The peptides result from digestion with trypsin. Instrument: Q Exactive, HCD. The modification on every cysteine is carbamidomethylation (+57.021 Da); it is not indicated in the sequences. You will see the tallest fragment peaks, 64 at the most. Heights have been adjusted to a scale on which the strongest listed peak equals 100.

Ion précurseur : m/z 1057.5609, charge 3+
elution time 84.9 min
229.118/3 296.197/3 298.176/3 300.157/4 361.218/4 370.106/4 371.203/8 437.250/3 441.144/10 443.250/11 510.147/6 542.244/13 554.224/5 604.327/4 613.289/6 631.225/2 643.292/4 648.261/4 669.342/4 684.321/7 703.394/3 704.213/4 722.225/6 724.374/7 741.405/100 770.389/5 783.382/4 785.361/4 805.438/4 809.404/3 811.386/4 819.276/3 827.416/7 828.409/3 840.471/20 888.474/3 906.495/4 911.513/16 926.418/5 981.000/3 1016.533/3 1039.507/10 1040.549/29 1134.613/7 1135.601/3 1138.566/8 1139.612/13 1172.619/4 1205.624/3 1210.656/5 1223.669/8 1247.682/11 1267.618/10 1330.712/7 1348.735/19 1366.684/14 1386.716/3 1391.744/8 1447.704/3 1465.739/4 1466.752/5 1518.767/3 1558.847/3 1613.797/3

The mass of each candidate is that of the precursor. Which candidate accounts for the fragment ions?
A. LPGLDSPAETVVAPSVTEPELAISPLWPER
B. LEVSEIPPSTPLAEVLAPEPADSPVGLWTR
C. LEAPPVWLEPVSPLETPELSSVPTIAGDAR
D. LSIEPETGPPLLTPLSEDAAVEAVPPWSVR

D.

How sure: 99%
Labelled peaks:
| m/z | ion |
|---|---|
| 229.118 | internal-VE |
| 296.197 | b3-H2O |
| 298.176 | internal-PLS |
| 300.157 | internal-AVE |
| 361.218 | y3 |
| 371.203 | y6++ |
| 443.250 | b4 |
| 542.244 | internal-PLSED |
| 669.342 | b6 |
| 724.374 | y6-NH3 |
| 741.405 | y6 |
| 770.389 | b7 |
| 809.404 | b8-H2O |
| 827.416 | b8 |
| 840.471 | y7 |
| 911.513 | y8 |
| 1040.549 | y9 |
| 1134.613 | b11 |
| 1139.612 | y10 |
| 1172.619 | y22++ |
| 1210.656 | y11 |
| 1247.682 | b12 |
| 1330.712 | b13-H2O |
| 1348.735 | b13 |
| 1558.847 | b15 |